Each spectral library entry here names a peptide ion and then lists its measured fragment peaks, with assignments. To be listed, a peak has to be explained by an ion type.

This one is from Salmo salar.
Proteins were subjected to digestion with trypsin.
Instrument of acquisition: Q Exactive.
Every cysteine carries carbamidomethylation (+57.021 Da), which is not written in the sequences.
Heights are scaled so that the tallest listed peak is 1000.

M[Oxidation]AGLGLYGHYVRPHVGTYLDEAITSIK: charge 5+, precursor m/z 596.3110
-----
448.276;1000 <y4>
561.361;762 <y5>
219.080;597 <b2>
632.397;583 <y6>
191.085;489 <a2>
876.467;397 <y8>
347.229;344 <y3>
276.101;301 <b3>
761.440;260 <y7>
245.076;231 <DE internal>
260.197;193 <y2>
284.161;191 <ITS-H2O internal>
904.457;121 <b17-H2O++>
361.190;119 <a4>
217.081;118 <DE-CO internal>
316.113;116 <DEA internal>
155.081;94 <b2-CH4SO>
913.462;91 <b17++>
173.128;79 <SI-CO internal>
229.118;78 <LD internal>
212.103;68 <b3-CH4SO>
215.139;63 <IT internal>
389.183;62 <b4>
358.152;62 <YGH internal>
201.124;61 <SI internal>
430.265;61 <y4-H2O>
281.185;58 <y5++>
543.349;57 <y5-H2O>
495.293;52 <b6-CH4SO>
429.198;47 <LDEA internal>
382.208;25 <b5-CH4SO>
302.171;24 <ITS internal>
446.205;21 <b5>
392.179;19 <YLD internal>
418.211;13 <a5>
-----
Certainty: 0.99

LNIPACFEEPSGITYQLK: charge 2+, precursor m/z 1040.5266
-----
228.134;1000 <b2>
1006.556;885 <y9>
329.127;405 <PAC internal>
652.367;287 <y5>
734.282;243 <PACFEE internal>
1135.592;221 <y10>
1411.702;213 <y12>
1264.635;210 <y11>
1739.835;171 <y15>
870.420;138 <y15++>
605.234;135 <PACFE internal>
169.097;132 <PA internal>
551.318;128 <y4>
211.107;118 <b2-NH3>
1571.719;116 <y13>
200.139;111 <a2>
260.196;100 <y2>
822.470;100 <y7>
388.255;97 <y3>
476.196;90 <PACF internal>
909.503;78 <y8>
280.111;77 <CF-CO internal>
308.106;75 <CF internal>
341.219;70 <b3>
370.244;69 <y3-H2O>
566.192;69 <CFEE internal>
437.147;63 <CFE internal>
1117.585;61 <y10-H2O>
1246.624;60 <y11-H2O>
1642.787;59 <y14>
989.524;28 <y9-NH3>
619.312;27 <PSGITY internal>
406.158;27 <FEE internal>
456.244;25 <PSGIT internal>
816.401;24 <b7>
988.544;21 <y9-H2O>
-----
Certainty: 0.99